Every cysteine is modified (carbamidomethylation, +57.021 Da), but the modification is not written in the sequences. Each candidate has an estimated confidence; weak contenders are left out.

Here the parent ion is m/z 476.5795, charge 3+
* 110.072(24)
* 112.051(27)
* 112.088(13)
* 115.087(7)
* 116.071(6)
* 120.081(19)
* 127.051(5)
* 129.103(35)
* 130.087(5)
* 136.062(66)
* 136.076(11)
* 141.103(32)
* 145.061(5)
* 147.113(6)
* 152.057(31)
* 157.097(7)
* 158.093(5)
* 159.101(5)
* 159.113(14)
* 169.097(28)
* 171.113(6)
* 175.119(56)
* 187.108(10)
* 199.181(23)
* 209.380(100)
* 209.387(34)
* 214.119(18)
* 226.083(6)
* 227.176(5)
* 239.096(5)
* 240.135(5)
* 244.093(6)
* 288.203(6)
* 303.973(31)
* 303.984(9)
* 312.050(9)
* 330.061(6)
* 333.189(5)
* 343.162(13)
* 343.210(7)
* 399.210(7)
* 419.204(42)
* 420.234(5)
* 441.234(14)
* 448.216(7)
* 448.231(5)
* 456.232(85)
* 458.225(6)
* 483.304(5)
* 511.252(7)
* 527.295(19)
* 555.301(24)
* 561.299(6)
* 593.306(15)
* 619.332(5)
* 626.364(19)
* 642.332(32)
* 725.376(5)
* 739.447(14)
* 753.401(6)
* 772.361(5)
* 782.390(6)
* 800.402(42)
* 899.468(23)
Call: APSSSVVGTSVGSHR - very strong, 99%
Theoretical neutral mass: 1426.7165 Da; Source protein: RNA-binding protein 15 (Rbm15, Q0VBL3); Residues: 266-280; Cleavage: one end was not made by the enzyme; Order not shown by the fragments: A1-P2, S5-V6, G8-T9, S13-H14
What each peak is: 175.119 (y1), 399.210 (y3), 456.232 (y4), 555.301 (y5), 642.332 (y6), 800.402 (y8), 899.468 (y9), 169.097 (b2), 343.162 (b4), 158.093 (y1-NH3), 725.376 (y7-H2O), 782.390 (y8-H2O), 441.234 (y9-H2O(2+)), 511.252 (b6-H2O), 141.103 (a2), 458.225 (internal PSSSV), 110.072 (imm H), 112.088 (imm R-NH3)

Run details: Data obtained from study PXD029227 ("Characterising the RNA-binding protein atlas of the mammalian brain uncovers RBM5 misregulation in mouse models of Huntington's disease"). In terms of species, the sample is from Mus musculus. Proteins were proteolysed with trypsin. Fragmentation method: HCD.